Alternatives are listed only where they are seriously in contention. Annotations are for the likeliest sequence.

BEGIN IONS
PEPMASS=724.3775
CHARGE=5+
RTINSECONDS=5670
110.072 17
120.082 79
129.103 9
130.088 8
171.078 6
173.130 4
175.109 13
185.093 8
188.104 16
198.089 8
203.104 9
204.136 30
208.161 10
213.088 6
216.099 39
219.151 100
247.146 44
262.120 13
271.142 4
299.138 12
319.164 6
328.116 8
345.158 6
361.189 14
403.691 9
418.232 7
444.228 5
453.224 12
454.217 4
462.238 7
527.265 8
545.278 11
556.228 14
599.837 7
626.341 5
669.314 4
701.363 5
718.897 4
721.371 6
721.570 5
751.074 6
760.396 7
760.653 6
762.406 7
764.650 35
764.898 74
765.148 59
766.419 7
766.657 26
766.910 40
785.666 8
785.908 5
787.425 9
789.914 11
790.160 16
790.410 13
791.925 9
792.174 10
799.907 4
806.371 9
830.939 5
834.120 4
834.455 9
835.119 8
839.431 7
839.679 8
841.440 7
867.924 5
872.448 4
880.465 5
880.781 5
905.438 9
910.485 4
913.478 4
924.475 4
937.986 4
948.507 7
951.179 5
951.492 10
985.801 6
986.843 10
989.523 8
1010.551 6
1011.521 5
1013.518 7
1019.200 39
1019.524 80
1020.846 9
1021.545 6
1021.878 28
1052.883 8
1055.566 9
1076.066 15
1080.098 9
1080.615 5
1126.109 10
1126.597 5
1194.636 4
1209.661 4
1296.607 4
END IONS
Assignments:
| m/z | ion |
|---|---|
| 204.136 | y2 +GK |
| 319.164 | y3 +D |
| 418.232 | y4 +V |
| 1010.551 | y9 |
| 1209.661 | y11 +AK |
| 718.897 | y13++ +NI |
| 787.425 | y14++ +H |
| 830.939 | y15++ +S |
| 880.465 | y16++ +V |
| 937.986 | y17++ +D |
| 1019.524 | y18++ +Y |
| 1076.066 | y19++ +I |
| 834.120 | y22+++ +LHV |
| 948.507 | y25+++ +DLD |
| 986.843 | y26+++ +D |
| 1019.200 | y27+++ +P |
| 1052.883 | y28+++ +T |
| 247.146 | b2 +VF |
| 361.189 | b3 +N |
| 462.238 | b4 +T |
| 872.448 | b15++ |
| 129.103 | y1-H2O |
| 130.088 | y1-NH3 |
| 444.228 | b4-H2O |
| 545.278 | b5-H2O |
| 219.151 | a2 |
| 328.116 | internal PDD |
| 556.228 | internal PDDLD |
| 669.314 | internal PDDLDL |
| 110.072 | imm(H) |
| 120.082 | imm(F) |
| 834.455 | y22+++ iso1 |
Peptide matches:
#1 VFNTTPDDLDLHVIYDVSHNIAKVEQHVVDGK | 99%
Precursor error: +9.6 ppm
Bond coverage: 19 of 31
Protein's organism: Homo sapiens
Residues the ladder does not order: V1-F2, D8-D10, L11-V13, N20-I21, A22-K23, V24-V28, G31-K32

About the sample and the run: The sample material stems from Homo sapiens. The peptides come from proteins digested with trypsin. Fragmentation was carried out by HCD.